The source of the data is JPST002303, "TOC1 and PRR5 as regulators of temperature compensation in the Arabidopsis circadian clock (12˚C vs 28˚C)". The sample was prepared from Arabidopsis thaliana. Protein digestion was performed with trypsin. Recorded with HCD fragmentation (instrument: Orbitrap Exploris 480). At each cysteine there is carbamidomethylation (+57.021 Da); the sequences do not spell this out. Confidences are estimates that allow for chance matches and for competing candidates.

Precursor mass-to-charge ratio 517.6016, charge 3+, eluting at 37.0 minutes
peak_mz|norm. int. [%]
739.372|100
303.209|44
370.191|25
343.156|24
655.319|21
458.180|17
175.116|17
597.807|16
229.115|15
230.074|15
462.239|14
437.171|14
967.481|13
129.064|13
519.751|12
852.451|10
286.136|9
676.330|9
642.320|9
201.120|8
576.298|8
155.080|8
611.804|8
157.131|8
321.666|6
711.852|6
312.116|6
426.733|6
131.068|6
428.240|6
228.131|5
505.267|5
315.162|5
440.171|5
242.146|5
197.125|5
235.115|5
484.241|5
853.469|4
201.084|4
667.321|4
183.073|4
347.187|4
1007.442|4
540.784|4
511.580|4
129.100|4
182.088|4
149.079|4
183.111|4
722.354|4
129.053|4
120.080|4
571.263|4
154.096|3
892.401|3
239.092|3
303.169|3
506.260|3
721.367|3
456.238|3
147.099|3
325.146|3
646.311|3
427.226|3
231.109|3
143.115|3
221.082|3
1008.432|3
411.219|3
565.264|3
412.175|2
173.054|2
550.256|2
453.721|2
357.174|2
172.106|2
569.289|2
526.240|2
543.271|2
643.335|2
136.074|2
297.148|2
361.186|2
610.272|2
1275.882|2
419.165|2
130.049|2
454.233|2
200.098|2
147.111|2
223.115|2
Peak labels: 175.116 y1, 303.209 y2, 505.267 y4, 642.320 y5, 321.666 y5++, 739.372 y6, 370.191 y6++, 852.451 y7, 426.733 y7++, 967.481 y8, 484.241 y8++, 540.784 y9++, 569.289 y10++, 597.807 y11++, 655.319 y12++, 711.852 y13++, 129.064 b2, 242.146 b3, 357.174 b4, 721.367 y6-H2O, 722.354 y6-NH3, 361.186 y6-H2O++, 646.311 y12-H2O++, 173.054 internal DG, 201.120 internal LD-CO, 228.131 internal GGL, 229.115 internal LD, 230.074 internal DGG, 235.115 internal PH, 286.136 internal LDG, 343.156 internal LDGG, 437.171 internal PHSD, 565.264 internal PHSDK
Top candidate: GALDGGLDIPHSDKR
Probability correct: 99%
Monoisotopic mass: 1549.7849 Da
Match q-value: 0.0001
Observed mass: 1549.783 Da